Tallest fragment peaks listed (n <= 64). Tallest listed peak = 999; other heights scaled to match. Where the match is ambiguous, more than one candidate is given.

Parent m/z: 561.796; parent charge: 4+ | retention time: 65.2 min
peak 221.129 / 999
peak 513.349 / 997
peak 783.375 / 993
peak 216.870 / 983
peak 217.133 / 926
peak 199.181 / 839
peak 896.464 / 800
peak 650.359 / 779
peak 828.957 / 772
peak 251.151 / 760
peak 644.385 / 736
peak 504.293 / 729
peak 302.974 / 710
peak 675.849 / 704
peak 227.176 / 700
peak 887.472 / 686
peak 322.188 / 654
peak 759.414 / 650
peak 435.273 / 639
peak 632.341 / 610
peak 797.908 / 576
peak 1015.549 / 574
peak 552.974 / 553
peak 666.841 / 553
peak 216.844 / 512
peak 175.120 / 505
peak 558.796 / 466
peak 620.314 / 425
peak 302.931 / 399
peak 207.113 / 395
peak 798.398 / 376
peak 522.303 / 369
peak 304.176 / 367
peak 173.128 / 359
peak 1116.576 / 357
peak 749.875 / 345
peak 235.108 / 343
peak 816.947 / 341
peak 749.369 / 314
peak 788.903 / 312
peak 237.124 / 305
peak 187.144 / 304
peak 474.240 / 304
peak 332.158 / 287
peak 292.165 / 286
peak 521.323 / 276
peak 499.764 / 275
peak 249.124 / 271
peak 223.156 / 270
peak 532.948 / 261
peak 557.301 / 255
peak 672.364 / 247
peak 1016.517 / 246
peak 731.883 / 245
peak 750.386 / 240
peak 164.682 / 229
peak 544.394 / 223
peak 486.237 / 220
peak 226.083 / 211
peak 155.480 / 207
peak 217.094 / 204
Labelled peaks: y1 at 175.12, int. FS-CO at 207.11, int. FT-CO at 221.13, a2 at 223.16, int. FS at 235.11, int. FT at 249.12, b2 at 251.15, b3-H2O at 304.18, b3 at 322.19, b4 at 435.27, y8-NH3²⁺ at 499.76, b5-H2O at 504.29, y4 at 513.35, b5 at 522.30, precursor-H2O⁴⁺ at 557.30, y9²⁺ at 558.80, y10²⁺ at 632.34, y5 at 644.39, b6 at 650.36, y11-H2O²⁺ at 666.84, y11²⁺ at 675.85, y12²⁺ at 749.37, y12²⁺ 13C at 749.88, y6 at 759.41, y13-H2O²⁺ at 788.90, y13²⁺ at 797.91, y7 at 887.47, y8 at 1015.55, y9 at 1116.58
Match: HLALSQPFSFTQQDMPKLR
Confidence: 0.99
Formula: C101H158N28O28S
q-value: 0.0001
Organism: Homo sapiens
Neutral mass: 2243.155 Da
Residues the ladder does not order: H1-L2, P16-L18

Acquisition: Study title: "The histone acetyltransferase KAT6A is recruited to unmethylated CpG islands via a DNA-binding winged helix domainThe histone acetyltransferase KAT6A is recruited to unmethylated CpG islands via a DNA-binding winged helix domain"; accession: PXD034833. Taxonomy: Homo sapiens. Affinity purification–mass spectrometry to identify interaction partners of the histone acetyltransferase KAT6A. FLAG-HA-tagged wild-type KAT6A, a winged helix WH1 KQ-AA DNA-binding mutant and a FLAG-HA-GFP control were stably expressed in HEK293 cells and immunoprecipitated, in biological triplicates. Conditions of this sample: strain: HEK293; material: cells; extract: FLAG immunoprecipitation. Enzyme used for proteolysis: trypsin. MS instrument: Q Exactive HF | fragmentation: HCD.